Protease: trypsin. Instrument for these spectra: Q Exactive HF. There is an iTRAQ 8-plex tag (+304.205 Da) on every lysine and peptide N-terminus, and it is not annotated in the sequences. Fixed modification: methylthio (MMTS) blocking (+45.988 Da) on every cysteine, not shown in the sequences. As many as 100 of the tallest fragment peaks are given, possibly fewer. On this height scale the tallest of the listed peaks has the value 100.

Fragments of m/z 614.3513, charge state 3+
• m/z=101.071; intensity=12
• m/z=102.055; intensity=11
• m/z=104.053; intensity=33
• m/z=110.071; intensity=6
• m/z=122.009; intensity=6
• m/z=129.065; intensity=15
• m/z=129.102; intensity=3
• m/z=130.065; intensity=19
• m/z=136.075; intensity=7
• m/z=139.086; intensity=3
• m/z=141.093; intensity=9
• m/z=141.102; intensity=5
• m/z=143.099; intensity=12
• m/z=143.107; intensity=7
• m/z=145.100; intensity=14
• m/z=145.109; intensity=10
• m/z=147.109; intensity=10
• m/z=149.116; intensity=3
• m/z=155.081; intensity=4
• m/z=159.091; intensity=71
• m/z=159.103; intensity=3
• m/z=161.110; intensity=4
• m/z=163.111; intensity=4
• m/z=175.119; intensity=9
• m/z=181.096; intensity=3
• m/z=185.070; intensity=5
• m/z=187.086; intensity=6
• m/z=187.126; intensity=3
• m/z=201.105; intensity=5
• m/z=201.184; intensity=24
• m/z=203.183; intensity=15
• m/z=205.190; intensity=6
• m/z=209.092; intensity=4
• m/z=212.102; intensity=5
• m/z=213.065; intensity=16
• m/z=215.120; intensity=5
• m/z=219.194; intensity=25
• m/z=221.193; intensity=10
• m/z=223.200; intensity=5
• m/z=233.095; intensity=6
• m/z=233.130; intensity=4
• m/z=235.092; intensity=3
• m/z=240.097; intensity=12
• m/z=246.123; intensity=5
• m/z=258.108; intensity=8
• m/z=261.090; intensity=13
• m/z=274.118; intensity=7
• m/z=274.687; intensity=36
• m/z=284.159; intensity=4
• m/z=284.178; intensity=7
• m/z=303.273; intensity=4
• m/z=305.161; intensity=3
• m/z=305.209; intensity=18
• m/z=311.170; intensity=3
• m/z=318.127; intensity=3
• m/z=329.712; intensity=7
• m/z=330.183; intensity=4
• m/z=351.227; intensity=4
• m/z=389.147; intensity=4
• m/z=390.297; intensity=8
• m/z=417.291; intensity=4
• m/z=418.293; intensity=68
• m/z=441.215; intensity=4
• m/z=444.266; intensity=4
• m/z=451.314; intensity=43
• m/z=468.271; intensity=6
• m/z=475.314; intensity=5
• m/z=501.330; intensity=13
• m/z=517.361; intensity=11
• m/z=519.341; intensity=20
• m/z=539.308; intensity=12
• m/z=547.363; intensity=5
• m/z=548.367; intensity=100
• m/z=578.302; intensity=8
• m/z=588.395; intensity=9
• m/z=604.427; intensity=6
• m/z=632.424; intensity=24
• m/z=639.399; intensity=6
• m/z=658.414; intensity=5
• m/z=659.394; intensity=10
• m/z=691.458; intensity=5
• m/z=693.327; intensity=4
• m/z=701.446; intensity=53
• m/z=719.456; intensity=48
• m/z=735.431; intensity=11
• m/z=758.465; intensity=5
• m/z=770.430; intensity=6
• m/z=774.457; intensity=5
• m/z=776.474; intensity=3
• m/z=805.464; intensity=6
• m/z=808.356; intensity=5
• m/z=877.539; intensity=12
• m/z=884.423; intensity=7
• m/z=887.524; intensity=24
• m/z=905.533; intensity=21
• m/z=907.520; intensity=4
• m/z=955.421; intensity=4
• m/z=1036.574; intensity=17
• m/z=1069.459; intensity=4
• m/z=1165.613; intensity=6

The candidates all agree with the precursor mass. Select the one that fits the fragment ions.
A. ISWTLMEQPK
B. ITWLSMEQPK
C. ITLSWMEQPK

(C)

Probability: 99%
Fragment ions: 101.071 imm. Q, 102.055 imm. E, 104.053 imm. M, 159.091 imm. W, 233.095 internal ME-CO, 240.097 internal EQ-H2O, 246.123 internal SW-CO, 258.108 internal EQ, 261.090 internal ME, 274.118 internal SW, 274.687 y2++, 305.209 tag ion, 318.127 internal WM, 389.147 internal MEQ, 390.297 a1, 418.293 b1, 451.314 y1, 501.330 b2-H2O, 519.341 b2, 548.367 y2, 604.427 a3, 632.424 b3, 658.414 y3-H2O, 659.394 y3-NH3, 691.458 a4, 701.446 b4-H2O, 719.456 b4, 805.464 y4, 877.539 a5, 887.524 b5-H2O, 905.533 b5, 1036.574 b6, 1165.613 b7